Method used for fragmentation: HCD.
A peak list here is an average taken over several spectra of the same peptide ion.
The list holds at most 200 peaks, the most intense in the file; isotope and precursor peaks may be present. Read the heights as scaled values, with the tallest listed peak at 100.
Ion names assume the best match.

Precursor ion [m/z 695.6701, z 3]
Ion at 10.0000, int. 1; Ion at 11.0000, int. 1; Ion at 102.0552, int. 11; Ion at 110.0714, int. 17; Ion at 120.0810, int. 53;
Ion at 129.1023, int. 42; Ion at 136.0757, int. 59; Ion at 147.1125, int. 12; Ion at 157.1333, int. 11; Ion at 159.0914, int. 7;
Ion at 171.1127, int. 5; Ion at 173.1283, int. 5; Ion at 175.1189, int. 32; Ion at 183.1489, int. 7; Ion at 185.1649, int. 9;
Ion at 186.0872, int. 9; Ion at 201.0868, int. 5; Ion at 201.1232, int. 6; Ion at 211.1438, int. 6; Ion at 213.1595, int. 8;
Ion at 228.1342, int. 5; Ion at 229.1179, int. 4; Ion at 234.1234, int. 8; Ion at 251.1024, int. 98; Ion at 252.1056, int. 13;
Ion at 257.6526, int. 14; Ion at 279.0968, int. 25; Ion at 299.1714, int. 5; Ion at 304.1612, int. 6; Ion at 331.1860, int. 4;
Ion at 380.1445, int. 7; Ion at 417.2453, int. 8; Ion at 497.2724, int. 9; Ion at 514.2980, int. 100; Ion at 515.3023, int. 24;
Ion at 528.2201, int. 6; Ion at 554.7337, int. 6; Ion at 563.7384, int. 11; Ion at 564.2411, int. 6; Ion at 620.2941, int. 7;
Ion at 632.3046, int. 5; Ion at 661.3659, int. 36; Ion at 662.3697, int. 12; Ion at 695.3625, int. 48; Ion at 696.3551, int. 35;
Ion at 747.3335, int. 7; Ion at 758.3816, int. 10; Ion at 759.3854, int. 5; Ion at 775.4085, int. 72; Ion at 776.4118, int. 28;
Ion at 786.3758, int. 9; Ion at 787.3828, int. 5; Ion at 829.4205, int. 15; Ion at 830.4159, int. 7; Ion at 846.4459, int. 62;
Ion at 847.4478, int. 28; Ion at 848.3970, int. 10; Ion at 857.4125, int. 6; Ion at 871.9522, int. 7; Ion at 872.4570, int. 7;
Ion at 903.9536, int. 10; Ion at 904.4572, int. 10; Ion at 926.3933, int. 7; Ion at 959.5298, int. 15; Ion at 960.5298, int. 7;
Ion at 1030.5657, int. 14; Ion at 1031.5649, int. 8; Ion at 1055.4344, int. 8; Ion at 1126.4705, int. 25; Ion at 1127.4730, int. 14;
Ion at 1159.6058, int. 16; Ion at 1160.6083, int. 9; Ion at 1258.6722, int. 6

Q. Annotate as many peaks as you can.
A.
175.12  y1 +R
304.16  y2 +E
417.25  y3 +I
514.30  y4 +P
257.65  y4^2
661.37  y5 +F
331.19  y5^2
775.41  y6 +N
846.45  y7 +A
959.53  y8 +L
1030.57  y9 +A
1159.61  y10 +E
1258.67  y11 +V
903.95  y16^2
279.10  b2 +DY
380.14  b3 +T
926.39  b8
1055.43  b9 +E
528.22  b9^2
1126.47  b10 +A
563.74  b10^2
497.27  y4-NH3
758.38  y6-NH3
829.42  y7-NH3
871.95  y16-CH4SO^2
554.73  b10-H2O^2
251.10  a2
183.15  int(PI-CO)
186.09  int(AN)
201.09  int(EA)
201.12  int(VE-CO)
211.14  int(PI)
229.12  int(VE)
299.17  int(LAN)
102.06  imm(E)
120.08  imm(F)
136.08  imm(Y)
252.11  a2 isotope
515.30  y4 isotope
564.24  b10^2 isotope
662.37  y5 isotope
759.39  y6-NH3 isotope
776.41  y6 isotope
830.42  y7-NH3 isotope
847.45  y7 isotope
872.46  y16-CH4SO^2 isotope
904.46  y16^2 isotope
960.53  y8 isotope
1031.56  y9 isotope
1127.47  b10 isotope
1160.61  y10 isotope

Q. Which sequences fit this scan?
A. DYTDGM(ox)KVEALANFPIER (confidence 0.99)

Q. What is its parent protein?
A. Fumarate reductase iron-sulfur subunit (frdB, P0AC47), residues 84 to 101.

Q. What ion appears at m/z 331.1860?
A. For m/z 331.1860, the assignment is y5^2: the last 5 residues (FPIER), charge 2+.